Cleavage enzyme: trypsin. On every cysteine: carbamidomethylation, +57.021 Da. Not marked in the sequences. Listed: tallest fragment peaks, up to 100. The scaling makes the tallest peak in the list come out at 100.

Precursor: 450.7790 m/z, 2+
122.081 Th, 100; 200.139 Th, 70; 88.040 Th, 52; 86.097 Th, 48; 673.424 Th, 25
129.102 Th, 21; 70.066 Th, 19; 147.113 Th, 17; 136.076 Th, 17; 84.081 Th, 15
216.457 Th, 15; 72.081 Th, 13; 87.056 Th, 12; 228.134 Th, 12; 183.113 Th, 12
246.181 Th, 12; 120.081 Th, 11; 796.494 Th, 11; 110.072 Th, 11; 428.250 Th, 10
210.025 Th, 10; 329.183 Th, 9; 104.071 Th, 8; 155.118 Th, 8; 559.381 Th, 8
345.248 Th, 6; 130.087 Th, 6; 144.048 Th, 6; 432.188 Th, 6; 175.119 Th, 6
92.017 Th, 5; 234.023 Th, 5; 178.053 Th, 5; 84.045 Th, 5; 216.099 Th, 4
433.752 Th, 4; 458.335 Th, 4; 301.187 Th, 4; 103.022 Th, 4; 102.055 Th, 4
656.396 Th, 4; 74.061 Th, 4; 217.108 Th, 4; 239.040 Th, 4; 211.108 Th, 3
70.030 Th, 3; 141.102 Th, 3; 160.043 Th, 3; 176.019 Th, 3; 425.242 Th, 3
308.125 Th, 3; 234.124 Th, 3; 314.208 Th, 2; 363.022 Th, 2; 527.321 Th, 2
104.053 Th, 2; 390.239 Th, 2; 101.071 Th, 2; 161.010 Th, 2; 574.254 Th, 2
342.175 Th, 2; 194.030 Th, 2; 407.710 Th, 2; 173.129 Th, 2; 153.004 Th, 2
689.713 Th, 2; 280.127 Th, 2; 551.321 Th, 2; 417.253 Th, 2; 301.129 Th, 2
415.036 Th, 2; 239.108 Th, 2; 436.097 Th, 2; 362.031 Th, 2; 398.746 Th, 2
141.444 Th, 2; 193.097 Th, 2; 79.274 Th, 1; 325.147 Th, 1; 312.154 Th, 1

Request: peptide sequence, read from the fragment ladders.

For precursor m/z 450.7790 and charge 2+: neutral mass 899.543 Da.

y series (read from the C-terminus; start 19.018, water plus a proton):
y1 147.113: +128.095 = K
y2 246.181: +99.068 = V
y3 345.248: +99.067 = V
y4 458.335: +113.087 = L/I
y5 559.381: +101.046 = T
y6 673.424: +114.043 = N
Delta mass, final y ion to intact peptide (MH+): 227.13 = maybe A + R, or L/I + N, or Q + V; order not shown

The b ions, taken from the N-terminus, build up from a proton (1.007):
b2 228.134: +227.127 = maybe A + R, or L/I + N, or Q + V; order not shown
b3 342.175: +114.041 = N

Putting the steps together: [gap 227.127]NTLVVK. This is not a full sequence. Leu and Ile weigh the same, so both are written L.

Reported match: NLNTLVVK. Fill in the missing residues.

- NL: calculated 227.127, observed 227.127
The whole peptide comes to 899.544 Da, against 899.543 measured.

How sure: 99%
Marked peaks:
| m/z | ion |
|---|---|
| 147.113 | y1 |
| 246.181 | y2 |
| 345.248 | y3 |
| 458.335 | y4 |
| 559.381 | y5 |
| 673.424 | y6 |
| 228.134 | b2 |
| 342.175 | b3 |
| 129.102 | y1-H2O |
| 130.087 | y1-NH3 |
| 656.396 | y6-NH3 |
| 211.108 | b2-NH3 |
| 325.147 | b3-NH3 |
| 87.056 | a1 |
| 200.139 | a2 |
| 314.208 | int(TLV) |
| 329.183 | int(LNT) |
| 428.250 | int(NTLV) |
| 72.081 | immonium V |
| 74.061 | immonium T |
| 84.081 | immonium K-NH3 |
| 86.097 | immonium L/I |